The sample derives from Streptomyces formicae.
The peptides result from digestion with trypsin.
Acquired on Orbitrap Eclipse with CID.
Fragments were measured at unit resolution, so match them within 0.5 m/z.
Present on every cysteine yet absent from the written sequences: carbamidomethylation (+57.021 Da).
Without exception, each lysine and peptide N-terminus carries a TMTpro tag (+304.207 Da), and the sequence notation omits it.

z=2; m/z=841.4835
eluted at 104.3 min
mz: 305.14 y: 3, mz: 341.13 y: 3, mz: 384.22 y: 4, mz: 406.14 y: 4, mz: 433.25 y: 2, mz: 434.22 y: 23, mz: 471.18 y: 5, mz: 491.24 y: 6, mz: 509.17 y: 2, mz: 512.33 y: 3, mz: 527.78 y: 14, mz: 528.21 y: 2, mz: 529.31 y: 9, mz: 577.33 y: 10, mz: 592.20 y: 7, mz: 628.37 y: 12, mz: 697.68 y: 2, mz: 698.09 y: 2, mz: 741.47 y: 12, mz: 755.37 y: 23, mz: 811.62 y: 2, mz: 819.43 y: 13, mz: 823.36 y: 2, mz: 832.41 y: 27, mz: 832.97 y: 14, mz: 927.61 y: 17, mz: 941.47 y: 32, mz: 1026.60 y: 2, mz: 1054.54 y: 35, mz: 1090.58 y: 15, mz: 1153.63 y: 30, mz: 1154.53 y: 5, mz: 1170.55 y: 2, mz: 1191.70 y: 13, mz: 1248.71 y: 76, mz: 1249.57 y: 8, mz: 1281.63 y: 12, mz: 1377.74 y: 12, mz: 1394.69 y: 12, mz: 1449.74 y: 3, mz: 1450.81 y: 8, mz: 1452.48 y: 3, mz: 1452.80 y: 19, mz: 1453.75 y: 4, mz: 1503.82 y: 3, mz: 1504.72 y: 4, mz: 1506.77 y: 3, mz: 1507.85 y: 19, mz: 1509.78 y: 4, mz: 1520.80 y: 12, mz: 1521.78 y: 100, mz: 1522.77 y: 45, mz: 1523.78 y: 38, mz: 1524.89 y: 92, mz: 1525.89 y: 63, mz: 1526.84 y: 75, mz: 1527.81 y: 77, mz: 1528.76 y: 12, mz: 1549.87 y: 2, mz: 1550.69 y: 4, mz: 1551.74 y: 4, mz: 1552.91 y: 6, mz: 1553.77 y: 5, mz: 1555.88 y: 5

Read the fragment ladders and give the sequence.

For precursor m/z 841.4835 and charge 2+: neutral mass 1680.952 Da.

Stepping through the y ions from the C-terminus, beginning from water plus a proton (19.018):
y? 529.31: +510.29 = an unread stretch
y? 628.37: +99.06 = V
y? 741.47: +113.10 = L/I
y? 927.61: +186.14 = W
y? 1090.58: +162.97 = Y
y? 1191.70: +101.12 = T
y? 1248.71: +57.01 = G
Taking the last y ion from MH+ leaves 433.25 = E with the terminal +304.21

b fragments, read from the N-terminus, starting with one proton (1.007):
b1 434.22: +433.21 = E with the terminal +304.21
b2 491.24: +57.02 = G
b3 592.20: +100.96 = T
b4 755.37: +163.17 = Y
b5 941.47: +186.10 = W
b6 1054.54: +113.07 = L/I
b7 1153.63: +99.09 = V
b8 1281.63: +128.00 = Q
b9 1394.69: +113.06 = L/I
b10 1507.85: +113.16 = L/I
From: last b ion; to: whole peptide (MH+ - H2O); difference: 156.10 = R

The matched peptide is EGTYWLVQLLR, calculated mass 1680.952 Da. The ladders do not distinguish L from I.

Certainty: 0.99
Fragment annotation:
384.22	y3-NH3
406.14	a1
434.22	b1
491.24	b2
512.33	y4-NH3
529.31	y4
592.20	b3
628.37	y5
741.47	y6
755.37	b4
832.41	p-H2O^2
927.61	y7
941.47	b5
1026.60	a6
1054.54	b6
1090.58	y8
1153.63	b7
1154.53	b7 M+1
1191.70	y9
1248.71	y10
1249.57	y10 M+1
1281.63	b8
1377.74	b9-NH3
1394.69	b9
1507.85	b10